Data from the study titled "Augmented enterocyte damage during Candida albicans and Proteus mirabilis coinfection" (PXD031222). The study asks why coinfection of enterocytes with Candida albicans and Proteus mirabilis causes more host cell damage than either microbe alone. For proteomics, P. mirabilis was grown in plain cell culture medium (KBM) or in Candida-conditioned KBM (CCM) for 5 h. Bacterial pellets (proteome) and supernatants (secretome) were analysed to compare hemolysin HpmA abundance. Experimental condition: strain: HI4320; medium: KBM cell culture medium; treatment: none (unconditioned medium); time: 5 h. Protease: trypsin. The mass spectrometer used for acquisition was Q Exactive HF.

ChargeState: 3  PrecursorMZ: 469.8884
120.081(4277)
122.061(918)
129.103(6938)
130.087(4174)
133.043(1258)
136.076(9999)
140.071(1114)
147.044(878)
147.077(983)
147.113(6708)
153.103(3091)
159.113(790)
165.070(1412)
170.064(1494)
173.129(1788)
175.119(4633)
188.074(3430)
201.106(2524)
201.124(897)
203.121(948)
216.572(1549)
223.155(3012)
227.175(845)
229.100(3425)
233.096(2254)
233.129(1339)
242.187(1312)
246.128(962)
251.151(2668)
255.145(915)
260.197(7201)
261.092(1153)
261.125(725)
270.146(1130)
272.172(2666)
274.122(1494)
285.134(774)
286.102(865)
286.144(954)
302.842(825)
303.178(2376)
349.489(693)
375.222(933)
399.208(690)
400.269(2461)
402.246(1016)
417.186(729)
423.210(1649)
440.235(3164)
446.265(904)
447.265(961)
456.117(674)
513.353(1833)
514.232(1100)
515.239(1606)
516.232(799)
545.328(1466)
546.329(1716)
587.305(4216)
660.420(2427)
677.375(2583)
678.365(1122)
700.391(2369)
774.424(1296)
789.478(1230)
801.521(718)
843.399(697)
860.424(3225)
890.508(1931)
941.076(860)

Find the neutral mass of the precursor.
Mass (neutral) 1406.643 Da, computed as (m/z − 1.00728) × 3.

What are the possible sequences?
  MESSIC[Carbamidomethyl]LFHQR | very strong, 99%

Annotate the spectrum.
| m/z | ion |
|---|---|
| 175.12 | y1 |
| 303.18 | y2 |
| 440.24 | y3 |
| 587.31 | y4 |
| 700.39 | y5 |
| 860.42 | y6 |
| 261.09 | b2 |
| 423.21 | y3-17 |
| 843.40 | y6-17 |
| 233.10 | a2 |
| 120.08 | imm(F) |
| 133.04 | imm(C(cam)) |
Likely also present: M[Oxidation]QGSVTEFLKPR (3+), giving y2 272.17, y3 400.27, y4 513.35, y5 660.42, y7 890.51